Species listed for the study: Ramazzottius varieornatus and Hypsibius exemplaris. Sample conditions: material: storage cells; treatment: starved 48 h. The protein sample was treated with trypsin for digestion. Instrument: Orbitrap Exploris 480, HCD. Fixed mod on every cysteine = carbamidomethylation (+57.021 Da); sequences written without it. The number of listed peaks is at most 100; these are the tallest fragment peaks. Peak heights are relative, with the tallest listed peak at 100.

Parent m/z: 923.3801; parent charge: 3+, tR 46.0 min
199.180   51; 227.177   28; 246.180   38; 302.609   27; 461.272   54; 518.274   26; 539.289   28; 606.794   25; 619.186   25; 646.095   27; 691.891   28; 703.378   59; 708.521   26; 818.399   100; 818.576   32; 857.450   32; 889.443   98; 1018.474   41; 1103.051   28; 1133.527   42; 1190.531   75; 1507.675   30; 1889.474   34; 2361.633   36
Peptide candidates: {"ILQDSDNSDDSADDSGDEADNQSQVK": "90%"}
Mods: none
Elemental formula: C106H166N32O55
Monoisotopic mass: 2767.1176 Da
Cleavages seen: 9 of 25
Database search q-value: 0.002
Protein: UPAR/Ly6 domain-containing protein (RvY_17108-1, A0A1D1W1V6)
Residues: 592-617
Organism: Ramazzottius varieornatus
Neutral mass: 2767.118 Da
Ions assigned:
- 199.180: a2
- 227.177: b2
- 246.180: y2
- 461.272: y4
- 539.289: b5-H2O
- 703.378: y6
- 818.399: y7
- 889.443: y8
- 1018.474: y9
- 1133.527: y10
- 1190.531: y11